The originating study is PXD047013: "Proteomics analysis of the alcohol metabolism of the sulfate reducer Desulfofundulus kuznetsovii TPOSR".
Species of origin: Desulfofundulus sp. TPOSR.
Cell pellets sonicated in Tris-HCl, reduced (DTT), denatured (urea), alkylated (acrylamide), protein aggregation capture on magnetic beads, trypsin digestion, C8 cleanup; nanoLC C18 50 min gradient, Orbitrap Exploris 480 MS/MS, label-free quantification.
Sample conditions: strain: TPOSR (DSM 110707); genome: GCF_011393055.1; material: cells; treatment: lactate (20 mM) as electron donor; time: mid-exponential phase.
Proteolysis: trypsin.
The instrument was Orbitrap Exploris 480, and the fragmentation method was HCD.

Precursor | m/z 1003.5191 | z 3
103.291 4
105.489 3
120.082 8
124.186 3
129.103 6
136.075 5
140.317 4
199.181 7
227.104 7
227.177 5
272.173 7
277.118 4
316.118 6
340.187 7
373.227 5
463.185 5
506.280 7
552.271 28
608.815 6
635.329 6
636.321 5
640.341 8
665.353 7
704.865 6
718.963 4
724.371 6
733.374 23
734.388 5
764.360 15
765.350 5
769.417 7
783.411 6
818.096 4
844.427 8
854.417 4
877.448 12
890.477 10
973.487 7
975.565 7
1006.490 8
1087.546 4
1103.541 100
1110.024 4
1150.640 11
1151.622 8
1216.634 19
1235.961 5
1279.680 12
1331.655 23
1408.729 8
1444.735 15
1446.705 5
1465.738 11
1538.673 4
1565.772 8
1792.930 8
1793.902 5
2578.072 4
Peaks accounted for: 272.173: y2 +PR, 506.280: y4 +YA, 635.329: y5 +E, 764.360: y6 +E, 877.448: y7 +I, 1006.490: y8 +E, 1103.541: y9 +P, 552.271: y9++, 1216.634: y10 +L, 608.815: y10++, 1331.655: y11 +D, 1444.735: y12 +L, 227.177: b2 +LL, 890.477: b7, 1150.640: b9 +IF, 1279.680: b10 +E, 640.341: b10++, 1408.729: b11 +E, 704.865: b11++, 1465.738: b12 +G, 733.374: b12++, 1792.930: b15 +VLD, 724.371: b12-H2O++, 199.181: a2, 227.104: internal PE, 277.118: internal FE, 316.118: internal EEG, 340.187: internal LPE, 463.185: internal FEEG, 120.082: immonium F, 136.075: immonium Y
Proposed peptide: LLYTRDQIFEEGVLDLPEIEEYAPR [almost certain, 99%]
Chemical formula: C137H210N32O44; Theoretical neutral mass: 3007.5179 Da; Precursor error: +5.8 ppm; Matched intensity: 74%; Backbone bonds with an ion: 16 of 24; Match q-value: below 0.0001; Neutral mass: 3007.535 Da; Residues whose order the peaks leave open: Y3-Q7, I8-F9, Y22-A23, P24-R25